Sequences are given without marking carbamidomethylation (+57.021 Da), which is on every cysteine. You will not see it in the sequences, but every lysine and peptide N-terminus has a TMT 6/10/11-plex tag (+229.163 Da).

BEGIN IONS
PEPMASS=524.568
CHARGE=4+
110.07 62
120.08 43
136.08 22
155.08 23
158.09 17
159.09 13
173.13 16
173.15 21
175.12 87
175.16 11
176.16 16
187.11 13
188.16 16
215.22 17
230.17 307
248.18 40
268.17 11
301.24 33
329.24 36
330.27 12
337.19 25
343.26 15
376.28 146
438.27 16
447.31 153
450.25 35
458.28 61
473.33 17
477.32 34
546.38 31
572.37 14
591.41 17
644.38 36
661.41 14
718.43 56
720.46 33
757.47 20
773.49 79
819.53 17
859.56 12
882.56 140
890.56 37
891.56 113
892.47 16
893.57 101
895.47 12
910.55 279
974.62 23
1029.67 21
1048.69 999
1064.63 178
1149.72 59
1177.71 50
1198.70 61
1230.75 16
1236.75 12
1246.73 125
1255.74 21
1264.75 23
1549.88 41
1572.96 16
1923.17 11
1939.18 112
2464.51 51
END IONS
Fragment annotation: 376.28 -> y1 +K; 447.31 -> y2 +A; 546.38 -> y3 +V; 661.41 -> y4 +D; 718.43 -> y5 +G; 773.49 -> b3 +KGE; 910.55 -> b4 +H; 1064.63 -> b6 +PG; 1177.71 -> b7 +L; 1264.75 -> b8 +S; 1549.88 -> b11 +IGD; 644.38 -> y4-NH3; 1246.73 -> b8-H2O; 882.56 -> a4; 1149.72 -> a7; 1236.75 -> a8; 268.17 -> internal PGL; 110.07 -> immonium H; 230.17 -> whole tag
Peptide: KGEHPGLSIGDVAK
Probability correct: 0.99
Molecular formula: C85[13C]12H162N21[15N]3O26 | Backbone bonds with an ion: 10 of 13 | Measured neutral mass: 2094.243 Da | Stretches of unproven order: K1-E3, P5-G6

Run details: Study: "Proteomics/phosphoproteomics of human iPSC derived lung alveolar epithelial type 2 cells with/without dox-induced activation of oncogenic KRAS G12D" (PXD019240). Source organism: Homo sapiens. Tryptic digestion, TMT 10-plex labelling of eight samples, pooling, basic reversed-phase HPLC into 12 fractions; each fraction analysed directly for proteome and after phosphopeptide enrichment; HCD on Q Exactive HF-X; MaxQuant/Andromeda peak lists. Sample details: strain: iPSC line with NKX2-1 GFP and SFTPC tdTomato reporters; material: iPSC-derived alveolar epithelial type 2 cells; genotype: doxycycline-inducible KRAS G12D in AAVS1; extract: whole proteome; tmt mix: doxycycline vs vehicle. The digest was prepared with trypsin. Instrument of acquisition: Q Exactive HF-X. The software merged each recognised isotope cluster into one peak at charge 1.